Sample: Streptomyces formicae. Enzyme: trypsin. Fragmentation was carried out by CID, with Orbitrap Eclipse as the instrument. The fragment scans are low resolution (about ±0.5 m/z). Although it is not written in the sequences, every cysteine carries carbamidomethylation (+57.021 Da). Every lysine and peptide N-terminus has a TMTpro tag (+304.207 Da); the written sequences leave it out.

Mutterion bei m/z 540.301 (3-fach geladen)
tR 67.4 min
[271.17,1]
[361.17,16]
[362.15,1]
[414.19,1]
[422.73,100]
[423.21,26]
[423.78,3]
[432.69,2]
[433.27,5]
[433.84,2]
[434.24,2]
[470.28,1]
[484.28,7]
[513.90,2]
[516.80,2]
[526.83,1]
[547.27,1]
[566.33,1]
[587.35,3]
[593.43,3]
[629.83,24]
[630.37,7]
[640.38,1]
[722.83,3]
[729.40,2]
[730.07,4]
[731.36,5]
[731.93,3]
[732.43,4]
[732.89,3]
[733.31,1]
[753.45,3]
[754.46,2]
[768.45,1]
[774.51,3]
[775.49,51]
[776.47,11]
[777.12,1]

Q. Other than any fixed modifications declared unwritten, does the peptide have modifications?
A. Negative.

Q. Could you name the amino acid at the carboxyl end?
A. R = arginine.

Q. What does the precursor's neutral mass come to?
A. 1617.881 Da. Working: subtract the proton mass 1.00728 from the m/z, then multiply by 3.

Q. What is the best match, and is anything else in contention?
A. ELLDTRPEWR
Conf.: confident, 99%

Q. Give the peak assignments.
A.
- 361.17: y2+
- 362.15: y2+ isotope
- 422.73: y6++
- 587.35: y4+
- 593.43: y9++
- 629.83: b8++
- 722.83: b9++
- 775.49: b4+
- 776.47: b4+ isotope

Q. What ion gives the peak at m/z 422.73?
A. The peak at m/z 422.73 comes from y6++, that is, the last 6 residues (TRPEWR), charge 2+.

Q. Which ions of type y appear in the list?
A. y2, y4, y6 and y9.